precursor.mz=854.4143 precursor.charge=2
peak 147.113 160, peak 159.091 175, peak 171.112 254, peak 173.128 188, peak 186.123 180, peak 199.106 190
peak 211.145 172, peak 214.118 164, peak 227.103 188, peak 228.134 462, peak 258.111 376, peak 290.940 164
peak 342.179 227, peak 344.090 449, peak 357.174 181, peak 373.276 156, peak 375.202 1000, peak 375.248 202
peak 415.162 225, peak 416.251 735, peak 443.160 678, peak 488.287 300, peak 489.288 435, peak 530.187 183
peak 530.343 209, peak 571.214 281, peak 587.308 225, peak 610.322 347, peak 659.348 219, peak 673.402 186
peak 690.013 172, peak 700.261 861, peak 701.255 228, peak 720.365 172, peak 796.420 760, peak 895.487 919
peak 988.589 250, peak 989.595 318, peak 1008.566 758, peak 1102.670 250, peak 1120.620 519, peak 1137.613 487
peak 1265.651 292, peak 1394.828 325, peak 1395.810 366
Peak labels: y1+ at 147.113, b3+ at 344.090, int(EVQ) at 357.174, a4+ at 415.162, b4+ at 443.160, b5+ at 571.214, y6+ at 610.322, b6+ at 700.261, y8+ at 796.420, y9+ at 895.487, y10+ at 1008.566, y11+ at 1137.613, y12+ at 1265.651
Best hit: C[Pyro-carbamidomethyl]AEVQEIVSVYASAAK
Confidence: likely
Observed mass: 1706.814 Da

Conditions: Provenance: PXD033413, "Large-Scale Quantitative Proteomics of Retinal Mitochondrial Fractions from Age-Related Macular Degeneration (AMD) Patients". The sample analysed here came from Homo sapiens. Sample conditions: material: retinal pigment epithelium, organelle-enriched fraction; clinical group: no AMD (Minnesota Grading System stage 1). Proteins were digested with trypsin. MS used: Orbitrap Fusion Lumos.